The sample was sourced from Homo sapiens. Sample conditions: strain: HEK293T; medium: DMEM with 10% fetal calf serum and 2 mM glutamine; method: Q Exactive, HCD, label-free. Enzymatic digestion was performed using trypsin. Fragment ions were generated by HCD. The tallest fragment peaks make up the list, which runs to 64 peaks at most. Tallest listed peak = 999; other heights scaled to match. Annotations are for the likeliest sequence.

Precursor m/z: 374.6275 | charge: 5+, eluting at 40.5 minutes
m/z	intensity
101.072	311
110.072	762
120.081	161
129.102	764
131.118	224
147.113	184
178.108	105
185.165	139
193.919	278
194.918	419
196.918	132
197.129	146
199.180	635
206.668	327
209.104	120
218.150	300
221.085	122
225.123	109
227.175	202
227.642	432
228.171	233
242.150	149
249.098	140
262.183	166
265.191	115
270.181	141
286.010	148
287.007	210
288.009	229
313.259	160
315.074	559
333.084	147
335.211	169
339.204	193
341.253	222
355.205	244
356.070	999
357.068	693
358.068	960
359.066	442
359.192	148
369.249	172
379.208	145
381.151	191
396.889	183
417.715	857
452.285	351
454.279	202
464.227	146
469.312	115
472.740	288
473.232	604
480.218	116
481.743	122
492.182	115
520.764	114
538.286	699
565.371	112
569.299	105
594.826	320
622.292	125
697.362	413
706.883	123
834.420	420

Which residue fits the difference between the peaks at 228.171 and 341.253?
The two peaks differ by 113.082; this matches leucine or isoleucine (L/I), residue mass 113.084.

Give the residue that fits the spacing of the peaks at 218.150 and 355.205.
The observed gap, 137.055, agrees with the residue mass of histidine (H), 137.059.

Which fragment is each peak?
* 147.113 = y(1) +K
* 218.150 = y(2) +A
* 355.205 = y(3) +H
* 178.108 = y(3)²⁺
* 454.279 = y(4) +V
* 227.642 = y(4)²⁺
* 569.299 = y(5) +D
* 697.362 = y(7) +GA
* 834.420 = y(8) +H
* 417.715 = y(8)²⁺
* 481.743 = y(9)²⁺ +Q
* 538.286 = y(10)²⁺ +L
* 359.192 = y(10)³⁺
* 594.826 = y(11)²⁺ +L
* 396.889 = y(11)³⁺
* 228.171 = b(2) +VK
* 341.253 = b(3) +I
* 129.102 = y(1)-H2O
* 472.740 = y(9)-H2O²⁺
* 473.232 = y(9)-NH3²⁺
* 706.883 = y(13)-NH3²⁺
* 313.259 = a(3)
* 379.208 = int. LQH
* 381.151 = int. HGAD
* 469.312 = int. KIVQ
* 101.072 = Q immonium
* 110.072 = H immonium

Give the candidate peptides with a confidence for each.
VKIVQLLLQHGADVHAK (near certain, 99%)